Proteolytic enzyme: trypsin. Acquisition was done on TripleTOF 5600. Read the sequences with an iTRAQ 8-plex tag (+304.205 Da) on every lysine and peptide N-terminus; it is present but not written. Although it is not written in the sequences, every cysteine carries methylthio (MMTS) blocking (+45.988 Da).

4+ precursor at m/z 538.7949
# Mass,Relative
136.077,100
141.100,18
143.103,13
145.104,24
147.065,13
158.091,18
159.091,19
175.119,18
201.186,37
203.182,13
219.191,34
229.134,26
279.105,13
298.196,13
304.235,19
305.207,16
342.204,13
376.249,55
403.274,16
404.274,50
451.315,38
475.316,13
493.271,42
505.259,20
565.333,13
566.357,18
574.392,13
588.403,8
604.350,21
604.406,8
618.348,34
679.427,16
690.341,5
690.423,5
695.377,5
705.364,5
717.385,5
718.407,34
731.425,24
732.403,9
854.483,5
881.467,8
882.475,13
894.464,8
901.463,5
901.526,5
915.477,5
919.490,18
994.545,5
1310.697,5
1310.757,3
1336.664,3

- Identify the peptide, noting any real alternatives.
  VLGTEDLYDYIDK (prob. 98%)

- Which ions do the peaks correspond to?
  136.077 immonium Y, 404.274 b1, 451.315 y1, 574.392 b3, 679.427 y3, 919.490 b6, 1310.697 b9

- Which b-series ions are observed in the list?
  b1, b3, b6 and b9.

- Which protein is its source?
  Casein kinase II subunit alpha (CSNK2A1, P68400), residues 248 to 260.